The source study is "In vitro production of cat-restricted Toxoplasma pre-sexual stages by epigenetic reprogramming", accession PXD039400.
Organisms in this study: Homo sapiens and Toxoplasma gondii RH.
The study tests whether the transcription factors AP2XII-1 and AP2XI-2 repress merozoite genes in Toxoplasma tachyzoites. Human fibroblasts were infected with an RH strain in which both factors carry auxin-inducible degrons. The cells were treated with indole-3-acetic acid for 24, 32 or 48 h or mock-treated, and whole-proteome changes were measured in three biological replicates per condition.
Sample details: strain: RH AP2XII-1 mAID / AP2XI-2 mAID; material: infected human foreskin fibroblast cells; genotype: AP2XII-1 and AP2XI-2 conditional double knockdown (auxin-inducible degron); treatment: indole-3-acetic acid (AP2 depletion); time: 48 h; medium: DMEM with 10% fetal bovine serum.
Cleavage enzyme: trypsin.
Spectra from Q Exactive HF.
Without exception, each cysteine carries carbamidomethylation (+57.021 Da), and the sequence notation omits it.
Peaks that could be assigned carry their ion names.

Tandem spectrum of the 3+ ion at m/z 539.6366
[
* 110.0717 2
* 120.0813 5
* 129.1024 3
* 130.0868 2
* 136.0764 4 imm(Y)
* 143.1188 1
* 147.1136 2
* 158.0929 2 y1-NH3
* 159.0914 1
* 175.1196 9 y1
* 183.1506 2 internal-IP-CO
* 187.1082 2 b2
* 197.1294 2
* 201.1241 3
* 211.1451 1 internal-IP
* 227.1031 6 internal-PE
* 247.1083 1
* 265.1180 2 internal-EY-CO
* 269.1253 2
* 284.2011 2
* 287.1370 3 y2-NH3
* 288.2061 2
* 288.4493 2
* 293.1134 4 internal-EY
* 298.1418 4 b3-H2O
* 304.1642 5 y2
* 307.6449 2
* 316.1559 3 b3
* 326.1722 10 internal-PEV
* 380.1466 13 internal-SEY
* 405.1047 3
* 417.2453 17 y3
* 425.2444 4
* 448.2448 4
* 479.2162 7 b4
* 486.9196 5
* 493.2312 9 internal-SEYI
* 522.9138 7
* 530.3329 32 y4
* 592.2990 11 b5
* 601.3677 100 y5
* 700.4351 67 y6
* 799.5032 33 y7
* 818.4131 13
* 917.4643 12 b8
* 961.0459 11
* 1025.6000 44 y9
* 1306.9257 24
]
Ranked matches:
1. VSEYIPEVVALIER [firm]